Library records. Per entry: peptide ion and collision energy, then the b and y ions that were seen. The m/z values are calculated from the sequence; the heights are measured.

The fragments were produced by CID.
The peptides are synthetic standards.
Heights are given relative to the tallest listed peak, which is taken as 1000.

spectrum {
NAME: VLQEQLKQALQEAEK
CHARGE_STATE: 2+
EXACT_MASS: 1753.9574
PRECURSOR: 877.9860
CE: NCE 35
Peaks
276.155 / 40 = y2
341.218 / 100 = b3
347.193 / 230 = y3
458.740 / 180 = y8++
470.261 / 120 = b4
476.235 / 260 = y4
484.282 / 10 = b8++
519.801 / 30 = b9++
522.788 / 10 = y9++
576.343 / 20 = b10++
579.330 / 20 = y10++
598.320 / 180 = b5
604.294 / 290 = y5
640.372 / 50 = b11++
643.359 / 50 = y11++
704.893 / 160 = b12++
707.880 / 90 = y12++
711.404 / 430 = b6
717.378 / 440 = y6
740.412 / 100 = b13++
771.910 / 510 = y13++
788.415 / 690 = y7
804.933 / 40 = b14++
828.452 / 330 = y14++
839.499 / 110 = b7
916.473 / 750 = y8
967.557 / 280 = b8
1038.594 / 310 = b9
1044.568 / 1000 = y9
1151.678 / 380 = b10
1157.652 / 540 = y10
1279.737 / 190 = b11
1285.711 / 250 = y11
1408.779 / 160 = b12
1414.754 / 210 = y12
1479.817 / 120 = b13
1542.812 / 30 = y13
1608.859 / 120 = b14
}

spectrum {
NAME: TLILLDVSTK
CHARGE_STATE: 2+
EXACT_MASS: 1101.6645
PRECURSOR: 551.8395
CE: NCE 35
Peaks
215.139 / 320 = b2
248.160 / 60 = y2
328.223 / 250 = b3
335.193 / 120 = y3
434.261 / 90 = y4
441.307 / 200 = b4
444.774 / 140 = y8++
662.372 / 400 = y6
669.418 / 40 = b6
768.487 / 80 = b7
775.456 / 620 = y7
855.519 / 80 = b8
888.540 / 1000 = y8
956.566 / 20 = b9
}

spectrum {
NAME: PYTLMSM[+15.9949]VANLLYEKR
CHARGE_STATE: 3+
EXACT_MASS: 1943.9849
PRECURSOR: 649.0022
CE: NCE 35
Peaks
261.123 / 80 = b2
298.164 / 60 = y4++
303.214 / 80 = y2
354.706 / 20 = y5++
362.171 / 60 = b3
411.248 / 30 = y6++
432.257 / 40 = y3
468.269 / 40 = y7++
475.255 / 40 = b4
503.788 / 50 = y8++
553.322 / 40 = y9++
595.320 / 140 = y4
606.296 / 100 = b5
626.840 / 50 = y10++
670.356 / 180 = y11++
693.328 / 10 = b6
708.404 / 90 = y5
735.876 / 330 = y12++
792.418 / 240 = y13++
821.488 / 50 = y6
840.363 / 30 = b7
842.942 / 1000 = y14++
885.944 / 30 = b15++
924.473 / 210 = y15++
935.531 / 60 = y7
939.431 / 30 = b8
1006.568 / 30 = y8
1010.469 / 20 = b9
1124.511 / 20 = b10
1237.596 / 10 = b11
}

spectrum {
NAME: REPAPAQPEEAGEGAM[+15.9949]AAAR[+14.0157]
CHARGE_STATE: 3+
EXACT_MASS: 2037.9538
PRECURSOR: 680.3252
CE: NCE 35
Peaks
260.172 / 200 = y2
275.144 / 10 = y5++
276.150 / 30 = b5++
286.151 / 50 = b2
310.663 / 10 = y6++
331.209 / 80 = y3
339.174 / 20 = y7++
375.698 / 60 = b7++
402.246 / 140 = y4
403.695 / 40 = y8++
424.225 / 20 = b8++
432.206 / 80 = y9++
454.241 / 210 = b4
467.724 / 70 = y10++
488.746 / 60 = b9++
532.245 / 40 = y11++
549.281 / 170 = y5
551.294 / 30 = b5
553.267 / 270 = b10++
588.786 / 840 = b11++
596.767 / 30 = y12++
617.297 / 310 = b12++
620.318 / 180 = y6
622.331 / 80 = b6
645.293 / 1000 = y13++
709.322 / 40 = y14++
710.329 / 270 = b14++
744.841 / 20 = y15++
745.847 / 350 = b15++
750.389 / 740 = b7
793.367 / 160 = y16++
806.383 / 150 = y8
819.365 / 260 = b16++
828.886 / 10 = y17++
847.442 / 30 = b8
854.883 / 160 = b17++
863.404 / 500 = y9
877.412 / 40 = y18++
890.402 / 810 = b18++
925.921 / 360 = b19++
934.441 / 120 = y10
941.934 / 30 = y19++
976.485 / 40 = b9
1063.484 / 50 = y11
1105.527 / 50 = b10
1176.564 / 60 = b11
1233.586 / 40 = b12
1289.579 / 90 = y13
1362.628 / 10 = b13
}

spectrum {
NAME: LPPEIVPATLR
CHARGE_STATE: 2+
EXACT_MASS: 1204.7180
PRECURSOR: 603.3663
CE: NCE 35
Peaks
211.144 / 70 = b2
437.239 / 30 = b4
498.298 / 440 = y9++
546.824 / 1000 = y10++
550.324 / 70 = b5
557.341 / 190 = y5
649.392 / 110 = b6
656.409 / 120 = y6
769.493 / 80 = y7
898.536 / 30 = y8
995.588 / 670 = y9
}

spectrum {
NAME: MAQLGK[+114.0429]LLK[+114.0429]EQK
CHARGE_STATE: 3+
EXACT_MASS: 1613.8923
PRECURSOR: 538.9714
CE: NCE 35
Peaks
203.085 / 120 = b2
275.171 / 50 = y2
323.680 / 20 = y4++
331.143 / 220 = b3
372.197 / 30 = b6++
380.222 / 60 = y5++
404.214 / 60 = y3
428.739 / 40 = b7++
436.764 / 90 = y6++
444.228 / 150 = b4
485.281 / 70 = b8++
501.249 / 250 = b5
557.833 / 90 = y7++
586.343 / 1000 = y8++
606.350 / 70 = b9++
642.885 / 520 = y9++
646.352 / 260 = y4
670.871 / 110 = b10++
706.915 / 580 = y10++
734.901 / 80 = b11++
742.433 / 760 = y11++
743.387 / 680 = b6
759.436 / 130 = y5
856.471 / 40 = b7
872.520 / 60 = y6
969.555 / 20 = b8
}

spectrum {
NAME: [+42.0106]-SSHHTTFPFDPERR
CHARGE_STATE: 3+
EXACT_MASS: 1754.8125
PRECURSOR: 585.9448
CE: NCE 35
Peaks
166.114 / 70 = y2++
175.119 / 40 = y1
217.082 / 10 = b2
279.161 / 1000 = y4++
331.220 / 90 = y2
336.675 / 80 = y5++
347.151 / 20 = b6++
354.141 / 130 = b3
420.685 / 10 = b7++
458.735 / 70 = y7++
460.263 / 20 = y3
469.212 / 10 = b8++
491.200 / 80 = b4
532.270 / 60 = y8++
542.746 / 230 = b9++
557.315 / 240 = y4
592.247 / 20 = b5
600.259 / 20 = b10++
633.317 / 530 = y10++
672.342 / 30 = y5
693.295 / 230 = b6
701.847 / 830 = y11++
713.307 / 20 = b12++
770.376 / 40 = y12++
791.358 / 60 = b13++
813.892 / 40 = y13++
819.411 / 10 = y6
840.363 / 50 = b7
916.464 / 10 = y7
1164.580 / 10 = y9
1199.512 / 190 = b10
1425.607 / 40 = b12
}

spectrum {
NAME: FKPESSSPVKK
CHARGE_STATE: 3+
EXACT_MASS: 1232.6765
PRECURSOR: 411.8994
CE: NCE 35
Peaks
147.113 / 20 = y1
236.168 / 80 = y4++
276.171 / 210 = b2
279.684 / 40 = y5++
295.153 / 10 = b5++
323.200 / 20 = y6++
338.669 / 10 = b6++
366.716 / 100 = y7++
373.223 / 60 = b3
374.276 / 20 = y3
382.185 / 20 = b7++
471.329 / 250 = y4
479.764 / 1000 = y9++
480.245 / 490 = b9++
502.266 / 30 = b4
544.293 / 30 = b10++
558.361 / 50 = y5
589.298 / 20 = b5
645.393 / 20 = y6
676.330 / 20 = b6
732.425 / 40 = y7
763.362 / 20 = b7
959.483 / 10 = b9
}

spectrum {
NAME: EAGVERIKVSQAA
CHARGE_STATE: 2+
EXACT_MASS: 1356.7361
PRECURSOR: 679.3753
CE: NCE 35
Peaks
201.087 / 28 = b2
258.108 / 70 = b3
289.151 / 70 = y3
302.177 / 28 = y6++
357.177 / 85 = b4
358.719 / 42 = y7++
376.183 / 225 = y4
378.206 / 28 = b7++
436.769 / 28 = y8++
475.251 / 113 = y5
486.219 / 70 = b5
491.788 / 99 = b9++
501.291 / 70 = y9++
535.304 / 42 = b10++
550.825 / 85 = y10++
579.336 / 676 = y11++
599.333 / 310 = b11++
603.346 / 394 = y6
614.854 / 972 = y12++
634.852 / 563 = b12++
642.321 / 296 = b6
716.430 / 113 = y7
755.405 / 451 = b7
872.531 / 211 = y8
883.500 / 803 = b8
982.568 / 1000 = b9
1001.574 / 211 = y9
1069.600 / 155 = b10
1100.642 / 28 = y10
1157.664 / 70 = y11
}

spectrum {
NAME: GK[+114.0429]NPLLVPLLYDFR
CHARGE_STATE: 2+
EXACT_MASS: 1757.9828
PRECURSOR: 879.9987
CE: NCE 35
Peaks
300.167 / 50 = b2
322.187 / 70 = y2
414.210 / 140 = b3
437.214 / 30 = y3
568.329 / 10 = y9++
600.278 / 100 = y4
624.346 / 80 = b5
661.895 / 20 = b11++
673.398 / 10 = y11++
713.362 / 50 = y5
719.409 / 60 = b12++
730.419 / 60 = y12++
737.430 / 320 = b6
792.943 / 20 = b13++
826.446 / 30 = y6
836.499 / 770 = b7
923.499 / 1000 = y7
933.552 / 10 = b8
1022.567 / 420 = y8
1046.636 / 50 = b9
1135.651 / 150 = y9
1159.720 / 70 = b10
1248.735 / 10 = y10
1322.783 / 40 = b11
1345.788 / 300 = y11
1437.810 / 70 = b12
1459.831 / 100 = y12
}

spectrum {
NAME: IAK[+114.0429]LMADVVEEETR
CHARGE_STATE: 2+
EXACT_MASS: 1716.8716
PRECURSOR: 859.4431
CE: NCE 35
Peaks
276.167 / 110 = y2
405.209 / 140 = y3
427.266 / 610 = b3
429.231 / 30 = b7++
431.219 / 10 = y7++
478.765 / 10 = b8++
524.251 / 40 = y9++
528.299 / 20 = b9++
534.252 / 360 = y4
540.350 / 490 = b4
589.772 / 20 = y10++
592.821 / 20 = b10++
646.314 / 40 = y11++
657.342 / 50 = b11++
663.294 / 570 = y5
671.391 / 380 = b5
721.863 / 40 = b12++
742.428 / 380 = b6
762.363 / 610 = y6
767.383 / 630 = y12++
772.387 / 100 = b13++
802.901 / 620 = y13++
861.431 / 10 = y7
956.523 / 260 = b8
976.458 / 520 = y8
1047.495 / 850 = y9
1055.592 / 320 = b9
1178.536 / 1000 = y10
1184.634 / 180 = b10
1291.620 / 850 = y11
1313.677 / 160 = b11
1442.720 / 100 = b12
1533.758 / 20 = y12
1543.767 / 50 = b13
}

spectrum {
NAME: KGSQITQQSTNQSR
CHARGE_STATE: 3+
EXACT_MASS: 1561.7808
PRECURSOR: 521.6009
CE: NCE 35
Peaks
175.119 / 60 = y1
186.124 / 20 = b2
201.111 / 10 = b4++
257.653 / 30 = b5++
262.151 / 100 = y2
303.154 / 60 = y5++
308.177 / 20 = b6++
346.670 / 90 = y6++
372.206 / 110 = b7++
390.210 / 60 = y3
401.214 / 220 = b4
410.699 / 110 = y7++
436.235 / 240 = b8++
474.728 / 260 = y8++
479.751 / 260 = b9++
504.252 / 1000 = y4
514.298 / 290 = b5
530.275 / 20 = b10++
581.794 / 180 = y10++
587.297 / 80 = b11++
605.300 / 380 = y5
615.346 / 110 = b6
645.823 / 40 = y11++
651.326 / 140 = b12++
689.339 / 20 = y12++
692.332 / 340 = y6
694.842 / 120 = b13++
717.850 / 70 = y13++
743.405 / 90 = b7
820.391 / 120 = y7
871.463 / 30 = b8
958.495 / 10 = b9
}

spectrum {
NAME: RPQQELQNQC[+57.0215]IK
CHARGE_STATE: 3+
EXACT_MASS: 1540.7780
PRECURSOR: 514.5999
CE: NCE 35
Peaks
147.113 / 42 = y1
254.161 / 250 = b2
255.643 / 62 = b4++
260.197 / 104 = y2
274.647 / 42 = y4++
320.164 / 188 = b5++
331.668 / 188 = y5++
376.706 / 875 = b6++
382.220 / 83 = b3
395.697 / 229 = y6++
420.228 / 188 = y3
440.735 / 1000 = b7++
452.239 / 229 = y7++
497.757 / 625 = b8++
510.278 / 42 = b4
548.286 / 125 = y4
561.786 / 250 = b9++
580.790 / 62 = y9++
639.321 / 417 = b5
641.802 / 188 = b10++
644.819 / 167 = y10++
662.329 / 688 = y5
698.344 / 583 = b11++
752.405 / 208 = b6
790.388 / 500 = y6
880.464 / 83 = b7
903.472 / 21 = y7
}

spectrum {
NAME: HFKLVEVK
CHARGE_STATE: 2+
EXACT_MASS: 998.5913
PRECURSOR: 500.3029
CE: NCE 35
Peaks
147.113 / 90 = y1
246.181 / 290 = y2
285.135 / 260 = b2
313.195 / 10 = b5++
375.224 / 20 = y3
377.716 / 30 = b6++
413.230 / 90 = b3
427.250 / 40 = b7++
431.773 / 50 = y7++
474.292 / 30 = y4
526.314 / 10 = b4
587.376 / 80 = y5
625.382 / 50 = b5
715.471 / 390 = y6
754.425 / 570 = b6
853.493 / 1000 = b7
862.540 / 200 = y7
}